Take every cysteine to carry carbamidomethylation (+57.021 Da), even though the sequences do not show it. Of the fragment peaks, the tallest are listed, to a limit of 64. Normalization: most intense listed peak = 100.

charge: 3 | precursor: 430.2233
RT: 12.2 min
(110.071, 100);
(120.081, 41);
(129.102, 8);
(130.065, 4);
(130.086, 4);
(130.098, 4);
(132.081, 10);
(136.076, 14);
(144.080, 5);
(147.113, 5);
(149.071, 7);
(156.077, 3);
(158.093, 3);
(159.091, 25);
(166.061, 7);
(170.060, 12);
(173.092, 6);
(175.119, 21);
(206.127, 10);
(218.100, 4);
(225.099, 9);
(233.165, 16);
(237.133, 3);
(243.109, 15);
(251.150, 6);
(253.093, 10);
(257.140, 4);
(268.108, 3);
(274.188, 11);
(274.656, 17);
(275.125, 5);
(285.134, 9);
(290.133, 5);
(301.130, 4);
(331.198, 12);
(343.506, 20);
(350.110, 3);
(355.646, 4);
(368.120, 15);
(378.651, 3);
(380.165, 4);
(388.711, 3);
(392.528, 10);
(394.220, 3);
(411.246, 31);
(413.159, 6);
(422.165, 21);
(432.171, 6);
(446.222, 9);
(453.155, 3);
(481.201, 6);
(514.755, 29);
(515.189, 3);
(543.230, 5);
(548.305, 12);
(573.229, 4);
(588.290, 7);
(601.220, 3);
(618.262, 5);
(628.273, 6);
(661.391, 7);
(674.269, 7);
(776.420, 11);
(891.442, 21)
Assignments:
y(1) +R: 175.119
y(2) +V: 274.188
y(3) +H: 411.246
y(3)(2+): 206.127
y(4) +H: 548.305
y(4)(2+): 274.656
y(5) +I: 661.391
y(5)(2+): 331.198
y(6) +D: 776.420
y(6)(2+): 388.711
y(7) +D: 891.442
y(7)(2+): 446.222
y(8)(2+) +H: 514.755
y(8)(3+): 343.506
y(9)(2+) +F: 588.290
y(9)(3+): 392.528
b(5): 628.273
y(1)-NH3: 158.093
y(3)-NH3: 394.220
a(2): 233.165
int. HD-CO: 225.099
int. HV: 237.133
int. IH: 251.150
int. HD: 253.093
int. FH-CO: 257.140
int. HH: 275.125
int. FH: 285.134
int. HDD: 368.120
int. HDDI: 481.201
int. FHDD: 515.189
imm(H): 110.071
imm(F): 120.081
Rank 1: LFHDDIHHVR [99%]
Mods: none; Theoretical neutral mass: 1287.6473 Da; Mass error: +0.6 ppm; Share of listed intensity explained: 68%; Bond coverage: 9 of 9; Source protein: 11-beta-hydroxysteroid dehydrogenase 1 (HSD11B1, P28845); Taxon: Homo sapiens; Stretches of unproven order: none

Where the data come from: The sample under study is from Homo sapiens. Sample conditions: method: Q Exactive, LC-MS/MS. Fragmented using HCD.